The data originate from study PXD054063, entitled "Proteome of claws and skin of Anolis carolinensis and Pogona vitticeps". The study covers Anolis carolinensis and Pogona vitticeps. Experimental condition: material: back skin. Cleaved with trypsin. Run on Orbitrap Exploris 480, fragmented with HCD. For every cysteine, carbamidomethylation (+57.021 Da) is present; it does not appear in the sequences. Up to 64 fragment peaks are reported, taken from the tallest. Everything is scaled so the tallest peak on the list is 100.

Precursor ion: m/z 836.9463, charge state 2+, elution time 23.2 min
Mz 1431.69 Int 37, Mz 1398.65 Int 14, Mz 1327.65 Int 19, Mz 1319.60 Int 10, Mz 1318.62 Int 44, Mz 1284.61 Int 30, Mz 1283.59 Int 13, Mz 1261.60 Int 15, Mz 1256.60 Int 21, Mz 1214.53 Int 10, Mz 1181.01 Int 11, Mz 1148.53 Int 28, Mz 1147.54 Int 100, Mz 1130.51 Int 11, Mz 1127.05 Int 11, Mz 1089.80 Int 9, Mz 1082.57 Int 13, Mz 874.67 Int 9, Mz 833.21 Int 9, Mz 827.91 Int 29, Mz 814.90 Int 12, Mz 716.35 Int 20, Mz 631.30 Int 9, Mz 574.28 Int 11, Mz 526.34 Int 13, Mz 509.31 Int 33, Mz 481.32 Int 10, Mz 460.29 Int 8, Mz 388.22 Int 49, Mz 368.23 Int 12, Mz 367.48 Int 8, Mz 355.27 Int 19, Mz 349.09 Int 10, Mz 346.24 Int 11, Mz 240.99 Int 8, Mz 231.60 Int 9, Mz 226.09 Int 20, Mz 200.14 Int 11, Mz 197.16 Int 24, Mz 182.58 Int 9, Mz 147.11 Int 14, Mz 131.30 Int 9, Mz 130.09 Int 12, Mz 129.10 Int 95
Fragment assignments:
147.11  y1 +K
346.24  y3 +AK
460.29  y4 +N
1147.54  y10
574.28  y10²⁺
1261.60  y11 +N
631.30  y11²⁺
1318.62  y12 +G
1431.69  y13 +L
716.35  y13²⁺
355.27  b3 +KIL
526.34  b5 +GN
1327.65  b12
1398.65  b13 +A
129.10  y1-H2O
130.09  y1-NH3
1130.51  y10-NH3
509.31  b5-NH3
200.14  AK internal
Suggested sequence: KILGNPSNEEMNAKK, probability 99%
Modifications: none
Chemical formula: C70H121N21O24S
Mass error: +9.9 ppm
Intensity explained: 56%
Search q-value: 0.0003
Organism: Pogona vitticeps
Residues whose order the peaks leave open: K1-I2, P6-M11